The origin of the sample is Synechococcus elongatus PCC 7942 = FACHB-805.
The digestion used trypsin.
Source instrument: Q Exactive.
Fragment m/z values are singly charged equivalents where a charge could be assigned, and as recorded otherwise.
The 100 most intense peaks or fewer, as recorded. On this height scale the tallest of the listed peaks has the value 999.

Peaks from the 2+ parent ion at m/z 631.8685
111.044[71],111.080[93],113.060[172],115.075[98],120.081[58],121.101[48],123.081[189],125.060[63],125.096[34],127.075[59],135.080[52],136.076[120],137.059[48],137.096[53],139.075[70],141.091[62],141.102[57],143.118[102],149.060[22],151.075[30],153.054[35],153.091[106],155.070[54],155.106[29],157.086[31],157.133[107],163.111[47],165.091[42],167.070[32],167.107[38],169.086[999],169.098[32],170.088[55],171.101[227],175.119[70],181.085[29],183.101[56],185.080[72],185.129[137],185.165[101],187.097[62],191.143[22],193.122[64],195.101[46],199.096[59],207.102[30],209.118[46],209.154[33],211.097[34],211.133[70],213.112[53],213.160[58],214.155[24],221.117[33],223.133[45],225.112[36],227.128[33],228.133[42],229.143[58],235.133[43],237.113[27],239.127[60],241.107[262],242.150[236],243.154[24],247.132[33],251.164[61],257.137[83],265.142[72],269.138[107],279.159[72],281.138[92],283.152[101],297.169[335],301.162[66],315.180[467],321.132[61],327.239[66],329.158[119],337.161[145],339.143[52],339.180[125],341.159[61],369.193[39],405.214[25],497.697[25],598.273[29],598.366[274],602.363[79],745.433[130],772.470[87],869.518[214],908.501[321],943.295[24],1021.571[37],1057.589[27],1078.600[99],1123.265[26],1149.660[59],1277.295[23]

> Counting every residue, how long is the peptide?
A total of 11 residues.

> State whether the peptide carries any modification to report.
None.

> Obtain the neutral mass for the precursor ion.
1261.722 Da, which is the difference m/z − 1.00728 multiplied by 2.

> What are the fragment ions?
175.119 is y1, 598.366 is y5, 745.433 is y6, 908.501 is y7, 1021.571 is y8, 1078.600 is y9, 1149.660 is y10, 185.129 is b2, 242.150 is b3, 157.133 is a2, 214.155 is a3, 120.081 is imm(F), 136.076 is imm(Y), 243.154 is b3 isotope

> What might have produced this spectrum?
1. IAGIYFPVLNR 0.99

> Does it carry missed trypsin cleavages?
It has none.

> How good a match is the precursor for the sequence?
theoretical_mz=631.8664; error=+3.3 ppm.